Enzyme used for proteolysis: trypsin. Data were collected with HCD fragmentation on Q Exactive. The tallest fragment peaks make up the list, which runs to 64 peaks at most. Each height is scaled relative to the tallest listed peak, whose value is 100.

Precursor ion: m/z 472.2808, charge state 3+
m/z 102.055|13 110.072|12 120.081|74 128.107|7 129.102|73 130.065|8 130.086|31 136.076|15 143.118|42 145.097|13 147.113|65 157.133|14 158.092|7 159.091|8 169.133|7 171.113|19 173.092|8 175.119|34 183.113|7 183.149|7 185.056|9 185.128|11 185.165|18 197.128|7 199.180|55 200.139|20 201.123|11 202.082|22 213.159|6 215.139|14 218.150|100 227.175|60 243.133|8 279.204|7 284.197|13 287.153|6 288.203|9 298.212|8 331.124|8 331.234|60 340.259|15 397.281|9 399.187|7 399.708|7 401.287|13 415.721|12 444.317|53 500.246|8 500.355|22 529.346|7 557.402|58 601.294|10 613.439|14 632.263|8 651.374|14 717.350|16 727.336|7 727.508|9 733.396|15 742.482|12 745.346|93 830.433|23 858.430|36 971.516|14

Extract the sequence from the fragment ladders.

The neutral mass calculated from the precursor m/z 472.2808 and charge 3+ is 1413.821 Da.

The y series goes from the C-terminus, and its starting value is water plus a proton (19.018):
y1 147.113: +128.095 = K
y2 218.150: +71.037 = A
y3 331.234: +113.084 = L/I
y4 444.317: +113.083 = L/I
y5 557.402: +113.085 = L/I
y7 727.508: +170.106 = possibly A + V, or G + L/I
MH+ exceeds the last y ion by 687.32, corresponding to a gap (residues unknown)

In the b series, reading runs from the N-terminus and begins at a proton (1.007):
b? 500.246: +499.239 = a gap (residues unknown)
b? 601.294: +101.048 = T
b? 745.346: +144.052 = possibly G + S
b? 858.430: +113.084 = L/I
b? 971.516: +113.086 = L/I

b 601.294 plus y 727.508 differs from the neutral mass plus two protons by 87.03 = S
b 745.346 plus y 727.508 differs from the neutral mass plus two protons by 57.02 = G

From these steps alone: (499.239 Da)TSGLLLLAK. L = Leu or Ile.

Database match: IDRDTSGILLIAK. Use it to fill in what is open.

The gap of 499.239 is IDRD, calculated 499.239.
Total: 1413.819 Da calculated, 1413.821 Da from the precursor.

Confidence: 99%
Fragment assignments: 129.102 y1-H2O | 130.086 y1-NH3 | 143.118 int GI-CO | 147.113 y1 | 157.133 int IA-CO | 171.113 int GI | 185.128 int IA | 199.180 int IL-CO | 200.139 y2-H2O | 201.123 a2 | 218.150 y2 | 227.175 int IL | 279.204 y5²⁺ | 284.197 int GIL | 298.212 int LIA | 331.234 y3 | 340.259 int ILL | 397.281 int GILL | 444.317 y4 | 500.246 b4 | 557.402 y5 | 601.294 b5 | 651.374 y12²⁺ | 717.350 a7 | 727.336 b7-H2O | 727.508 y7 | 745.346 b7 | 830.433 a8 | 858.430 b8 | 971.516 b9